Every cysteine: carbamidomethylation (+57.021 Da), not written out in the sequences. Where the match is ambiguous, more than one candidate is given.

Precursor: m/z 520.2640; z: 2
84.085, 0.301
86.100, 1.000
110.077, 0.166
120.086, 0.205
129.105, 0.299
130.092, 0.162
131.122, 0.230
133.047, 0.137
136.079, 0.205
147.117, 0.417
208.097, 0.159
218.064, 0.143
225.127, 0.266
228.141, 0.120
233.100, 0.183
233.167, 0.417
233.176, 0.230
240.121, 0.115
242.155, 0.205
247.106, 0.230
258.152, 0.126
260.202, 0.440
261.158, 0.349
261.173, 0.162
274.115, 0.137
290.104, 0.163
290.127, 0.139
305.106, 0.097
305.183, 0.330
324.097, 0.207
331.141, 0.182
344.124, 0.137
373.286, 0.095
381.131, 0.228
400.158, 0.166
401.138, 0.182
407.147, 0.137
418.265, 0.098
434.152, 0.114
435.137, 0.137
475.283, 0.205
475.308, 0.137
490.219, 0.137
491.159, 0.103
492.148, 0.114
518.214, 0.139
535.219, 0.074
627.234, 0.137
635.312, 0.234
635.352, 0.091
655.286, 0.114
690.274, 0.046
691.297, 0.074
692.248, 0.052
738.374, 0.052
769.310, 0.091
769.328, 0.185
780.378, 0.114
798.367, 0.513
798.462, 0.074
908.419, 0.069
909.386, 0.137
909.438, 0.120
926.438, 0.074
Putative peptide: IQYCGLSAK
Confidence in the match: 0.99
Molecular formula: C45H74N12O14S; Calculated monoisotopic mass: 1038.5168 Da; Share of listed intensity explained: 18%; Order not fixed by the main ion series: S7-K9
Fragment ions:
- b2-NH3, 225.13
- b2, 242.16
- y3, 305.18
- y4, 418.27
- y5, 475.28
- y6, 635.31
- y7-H2O, 780.38
- y7, 798.37
- y8-H2O, 908.42
- y8, 926.44

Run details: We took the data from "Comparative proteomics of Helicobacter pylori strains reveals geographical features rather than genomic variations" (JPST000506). Conditions of this sample: organism: Helicobacter pylori. Enzyme: trypsin.